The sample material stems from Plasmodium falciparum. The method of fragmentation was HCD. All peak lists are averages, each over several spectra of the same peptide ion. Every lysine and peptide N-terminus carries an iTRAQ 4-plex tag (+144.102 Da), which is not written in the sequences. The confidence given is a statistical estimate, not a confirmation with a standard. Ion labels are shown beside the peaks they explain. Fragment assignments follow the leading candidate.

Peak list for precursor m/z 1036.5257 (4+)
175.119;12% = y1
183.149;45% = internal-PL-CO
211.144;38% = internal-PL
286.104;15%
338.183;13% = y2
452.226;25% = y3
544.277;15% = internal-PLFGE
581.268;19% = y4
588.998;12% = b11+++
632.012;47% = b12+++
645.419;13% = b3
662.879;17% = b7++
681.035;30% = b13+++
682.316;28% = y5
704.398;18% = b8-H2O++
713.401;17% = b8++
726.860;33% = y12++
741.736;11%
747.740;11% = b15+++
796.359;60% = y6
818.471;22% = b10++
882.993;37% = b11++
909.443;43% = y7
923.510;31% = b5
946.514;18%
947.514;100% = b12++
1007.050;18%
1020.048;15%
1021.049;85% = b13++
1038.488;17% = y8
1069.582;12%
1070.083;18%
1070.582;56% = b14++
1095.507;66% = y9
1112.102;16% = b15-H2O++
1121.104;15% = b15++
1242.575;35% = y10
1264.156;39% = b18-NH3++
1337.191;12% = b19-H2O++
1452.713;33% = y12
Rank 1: KVEYDEKTPLEEFVTSESFPLFGEINTENYR
Certainty: 0.99
Other candidates: none close
Monoisotopic mass: 4142.0737 Da | Residues whose order the peaks leave open: K1-E3, Y4-D5, E6-K7, P9-L10, S16-F19, P20-L21